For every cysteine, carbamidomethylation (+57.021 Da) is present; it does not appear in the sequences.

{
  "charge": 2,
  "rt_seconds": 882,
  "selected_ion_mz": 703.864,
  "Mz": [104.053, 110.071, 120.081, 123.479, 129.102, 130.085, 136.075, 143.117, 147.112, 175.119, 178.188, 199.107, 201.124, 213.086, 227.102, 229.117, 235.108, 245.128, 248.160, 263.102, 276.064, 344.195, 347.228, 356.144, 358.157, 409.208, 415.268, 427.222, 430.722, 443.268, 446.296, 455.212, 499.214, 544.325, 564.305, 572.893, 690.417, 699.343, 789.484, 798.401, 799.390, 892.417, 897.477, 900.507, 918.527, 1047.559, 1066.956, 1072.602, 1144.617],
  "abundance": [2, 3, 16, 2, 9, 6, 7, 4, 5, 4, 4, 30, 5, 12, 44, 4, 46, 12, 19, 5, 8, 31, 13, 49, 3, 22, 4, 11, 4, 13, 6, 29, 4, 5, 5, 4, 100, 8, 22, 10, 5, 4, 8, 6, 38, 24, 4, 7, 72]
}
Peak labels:
mz,ion
147.112,y1+ +K
248.160,y2+ +T
347.228,y3+ +V
446.296,y4+ +V
690.417,y6+ +PF
789.484,y7+ +V
918.527,y8+ +E
1047.559,y9+ +E
1144.617,y10+ +P
263.102,b2+ +DF
129.102,y1-H2O+
130.085,y1-NH3+
900.507,y8-H2O+
564.305,y10-NH3++
235.108,a2+
199.107,int. PE-CO
201.124,int. VT
227.102,int. PE
229.117,int. EV
245.128,int. FP
344.195,int. VPF
356.144,int. PEE
358.157,int. EEV
443.268,int. VPFV
455.212,int. PEEV
120.081,imm F
Plausible peptides:
1. DFPEEVPFVVTK (near certain)
PTMs: none | Intensity explained: 80% | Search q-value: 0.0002 | Precursor neutral mass: 1405.713 Da

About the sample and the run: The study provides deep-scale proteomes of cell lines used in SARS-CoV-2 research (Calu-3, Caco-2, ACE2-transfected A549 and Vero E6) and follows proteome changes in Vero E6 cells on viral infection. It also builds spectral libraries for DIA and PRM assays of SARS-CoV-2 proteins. The protein sample was treated with trypsin for digestion. Source instrument: Orbitrap Fusion Lumos.